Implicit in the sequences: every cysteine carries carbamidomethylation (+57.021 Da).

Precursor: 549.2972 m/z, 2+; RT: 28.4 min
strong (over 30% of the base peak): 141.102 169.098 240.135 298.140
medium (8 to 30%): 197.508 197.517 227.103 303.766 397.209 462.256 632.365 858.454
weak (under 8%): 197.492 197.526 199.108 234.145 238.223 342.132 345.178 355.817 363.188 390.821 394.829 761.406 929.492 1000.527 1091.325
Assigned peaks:
234.145	y2
363.188	y3
462.256	y4
632.365	y6
761.406	y7
858.454	y8
929.492	y9
1000.527	y10
169.098	b2
240.135	b3
345.178	y3-H2O
141.102	a2
199.108	internal PE-CO
227.103	internal PE
298.140	internal APE
397.209	internal PEAV
Interpretation: PAAPEAVVESK, almost certain, 99%
Elemental formula: C48H80N12O17; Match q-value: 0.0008; Protein: Periaxin (PRX, A0A3Q2I4C1); Residues whose order the peaks leave open: A6-V7, S10-K11

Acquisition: The sample under study is from Equus caballus. Label-free proteomics of horse cheek tooth dental pulp to characterise protein changes with ageing and dental disease. Teeth came from mature adult, old healthy and diseased (apical infection) horses, with old healthy teeth as age-matched controls for disease. Sample details: material: dental pulp of cheek tooth; extract: guanidine hydrochloride extract. The enzyme used for digestion was trypsin. Data were collected on Q Exactive HF.